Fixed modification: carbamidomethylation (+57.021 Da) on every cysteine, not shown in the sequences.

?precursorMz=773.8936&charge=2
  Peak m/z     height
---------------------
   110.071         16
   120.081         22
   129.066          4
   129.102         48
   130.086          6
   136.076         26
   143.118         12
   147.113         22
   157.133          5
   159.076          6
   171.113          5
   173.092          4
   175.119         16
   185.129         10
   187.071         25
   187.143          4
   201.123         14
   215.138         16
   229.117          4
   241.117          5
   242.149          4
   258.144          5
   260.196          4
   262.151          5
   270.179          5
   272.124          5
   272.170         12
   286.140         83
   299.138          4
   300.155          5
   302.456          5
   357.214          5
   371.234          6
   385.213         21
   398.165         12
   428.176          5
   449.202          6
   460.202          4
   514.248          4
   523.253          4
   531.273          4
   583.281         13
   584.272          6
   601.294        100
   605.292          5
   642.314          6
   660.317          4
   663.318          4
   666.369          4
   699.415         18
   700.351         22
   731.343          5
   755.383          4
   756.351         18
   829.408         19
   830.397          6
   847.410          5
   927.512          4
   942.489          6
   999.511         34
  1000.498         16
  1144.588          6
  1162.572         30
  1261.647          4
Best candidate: DAVVYGIEVPGNEGK 99%
Molecular formula: C68H107N17O24
Explained intensity: 64%
Cleavages seen: 9 of 14
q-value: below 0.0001
From protein: Very long-chain fatty acid transport protein (100119540, A0A7M7H2M5)
Organism: Nasonia vitripennis
Observed mass: 1545.773 Da
Annotated peaks:
129.102	y1-H2O
130.086	y1-NH3
136.076	imm Y
143.118	internal AV-CO
147.113	y1
159.076	a2
171.113	internal AV
187.071	b2
201.123	internal EV-CO
229.117	internal EV
258.144	a3
270.179	internal AVV
286.140	b3
300.155	internal GIE
357.214	a4
385.213	b4
398.165	internal PGNE
583.281	y6-H2O
584.272	y6-NH3
601.294	y6
605.292	b6
829.408	y8
847.410	b8
942.489	y9
999.511	y10
1162.572	y11
1261.647	y12

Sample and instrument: Organism(s): Nasonia vitripennis. The peptides come from proteins digested with trypsin. Analysis was carried out on Q Exactive HF.